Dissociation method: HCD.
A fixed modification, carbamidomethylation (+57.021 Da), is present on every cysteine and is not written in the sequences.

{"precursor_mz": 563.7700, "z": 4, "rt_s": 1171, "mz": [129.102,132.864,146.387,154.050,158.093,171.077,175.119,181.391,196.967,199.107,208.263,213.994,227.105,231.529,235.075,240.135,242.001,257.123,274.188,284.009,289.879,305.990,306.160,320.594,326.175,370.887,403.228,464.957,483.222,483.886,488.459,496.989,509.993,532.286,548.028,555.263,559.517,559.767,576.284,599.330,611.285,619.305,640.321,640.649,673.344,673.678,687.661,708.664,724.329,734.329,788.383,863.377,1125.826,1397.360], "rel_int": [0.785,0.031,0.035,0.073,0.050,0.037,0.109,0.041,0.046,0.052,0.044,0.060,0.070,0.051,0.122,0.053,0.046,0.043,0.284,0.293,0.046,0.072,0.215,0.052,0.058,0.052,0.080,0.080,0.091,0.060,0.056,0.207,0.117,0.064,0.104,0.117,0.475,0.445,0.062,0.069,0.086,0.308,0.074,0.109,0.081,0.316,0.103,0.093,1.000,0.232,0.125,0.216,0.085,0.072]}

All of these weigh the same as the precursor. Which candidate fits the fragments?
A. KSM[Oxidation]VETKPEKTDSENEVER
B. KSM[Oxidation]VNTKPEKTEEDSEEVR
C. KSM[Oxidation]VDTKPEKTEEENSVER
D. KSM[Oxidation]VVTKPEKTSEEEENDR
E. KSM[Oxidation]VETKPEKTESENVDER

B - KSM[Oxidation]VNTKPEKTEEDSEEVR. The b and y ion matches total 3 for A, 12 for B, 3 for C, 2 for D and 2 for E.

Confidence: 90%
Peaks accounted for:
175.119 y1
274.188 y2
403.228 y3
619.305 y5
734.329 y6
863.377 y7
611.285 y10(2+)
724.329 y12(2+)
483.222 y12(3+)
788.383 y13(2+)
509.993 y17(4+)
708.664 y18(3+)
576.284 b5
158.093 y1-NH3
199.107 b2-NH3
559.517 prec-NH3(4+)
227.105 int(PE)
235.075 int(SM[Oxidation])
559.767 prec-NH3(4+) isotope